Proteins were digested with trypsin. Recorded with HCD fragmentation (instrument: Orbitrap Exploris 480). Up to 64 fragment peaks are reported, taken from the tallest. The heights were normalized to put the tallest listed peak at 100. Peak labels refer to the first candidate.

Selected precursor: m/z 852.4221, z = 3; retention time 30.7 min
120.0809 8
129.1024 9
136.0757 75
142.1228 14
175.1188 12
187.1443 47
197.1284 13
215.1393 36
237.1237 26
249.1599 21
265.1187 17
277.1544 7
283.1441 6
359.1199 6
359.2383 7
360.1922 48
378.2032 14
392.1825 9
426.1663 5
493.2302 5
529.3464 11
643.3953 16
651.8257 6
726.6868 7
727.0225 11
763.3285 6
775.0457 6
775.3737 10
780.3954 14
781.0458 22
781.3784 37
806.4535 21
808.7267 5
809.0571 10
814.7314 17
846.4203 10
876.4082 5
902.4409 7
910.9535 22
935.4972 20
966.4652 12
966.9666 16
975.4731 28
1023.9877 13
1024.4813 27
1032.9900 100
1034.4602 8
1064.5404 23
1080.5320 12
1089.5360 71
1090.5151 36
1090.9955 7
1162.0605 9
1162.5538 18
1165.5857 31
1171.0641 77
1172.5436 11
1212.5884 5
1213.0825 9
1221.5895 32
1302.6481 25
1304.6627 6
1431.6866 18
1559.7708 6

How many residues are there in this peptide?
21 amino acid residues.

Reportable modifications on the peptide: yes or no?
The answer is no.

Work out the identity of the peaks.
- 175.12: y1 +R
- 359.24: y3 +LA
- 529.35: y5 +GL
- 643.40: y6 +N
- 806.45: y7 +Y
- 935.50: y8 +E
- 1064.54: y9 +E
- 1165.59: y10 +T
- 1302.65: y11 +H
- 651.83: y11^2+
- 1431.69: y12 +E
- 1559.77: y13 +K
- 780.40: y13^2+
- 910.95: y15^2+ +NF
- 975.47: y16^2+ +E
- 1032.99: y17^2+ +D
- 1089.54: y18^2+ +L
- 726.69: y18^3+
- 1171.06: y19^2+ +Y
- 781.05: y19^3+
- 1221.59: y20^2+ +T
- 215.14: b2 +IT
- 378.20: b3 +Y
- 902.44: y15-NH3^2+
- 966.47: y16-H2O^2+
- 966.97: y16-NH3^2+
- 1023.99: y17-H2O^2+
- 1024.48: y17-NH3^2+
- 1080.53: y18-H2O^2+
- 1162.06: y19-H2O^2+
- 1162.55: y19-NH3^2+
- 1212.59: y20-H2O^2+
- 1213.08: y20-NH3^2+
- 197.13: b2-H2O
- 360.19: b3-H2O
- 187.14: a2
- 846.42: precursor-H2O^3+
- 237.12: TY-CO internal
- 249.16: YL-CO internal
- 265.12: TY internal
- 277.15: YL internal
- 359.12: DEN internal
- 392.18: YLD internal
- 493.23: TYLD internal
- 120.08: Imm-F
- 136.08: Imm-Y
- 727.02: y18^3+ M+1
- 781.38: y19^3+ M+1

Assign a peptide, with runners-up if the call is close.
ITYLDENFKEHTEEYNGLLAR
Probability correct: 0.99